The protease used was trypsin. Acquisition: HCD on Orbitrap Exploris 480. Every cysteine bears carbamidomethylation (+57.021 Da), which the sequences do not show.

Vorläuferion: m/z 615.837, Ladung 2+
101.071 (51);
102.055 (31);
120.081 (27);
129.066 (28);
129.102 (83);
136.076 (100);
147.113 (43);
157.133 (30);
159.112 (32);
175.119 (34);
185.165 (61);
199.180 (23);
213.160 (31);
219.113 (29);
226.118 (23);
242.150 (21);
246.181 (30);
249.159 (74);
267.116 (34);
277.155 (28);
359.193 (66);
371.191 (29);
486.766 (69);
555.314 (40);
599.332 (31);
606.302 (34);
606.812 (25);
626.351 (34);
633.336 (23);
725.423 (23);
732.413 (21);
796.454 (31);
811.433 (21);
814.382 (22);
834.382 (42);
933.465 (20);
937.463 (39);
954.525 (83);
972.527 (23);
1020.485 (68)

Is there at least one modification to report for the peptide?
Negative.

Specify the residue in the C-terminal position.
Lysine (K)

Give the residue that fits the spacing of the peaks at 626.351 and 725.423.
Difference 99.072, in line with valine (V) (residue mass 99.068).

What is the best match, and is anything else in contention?
LYSAAVAPVPDK
Assignment confidence: confident, 99%

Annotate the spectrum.
147.113	y1
359.193	y3
555.314	y5
626.351	y6
725.423	y7
796.454	y8
954.525	y10
277.155	b2
129.102	y1-H2O
249.159	a2
242.150	internal AAV
136.076	imm. Y

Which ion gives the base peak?
The peak at m/z 136.076 is the ion imm. Y, which here means the immonium ion of tyrosine.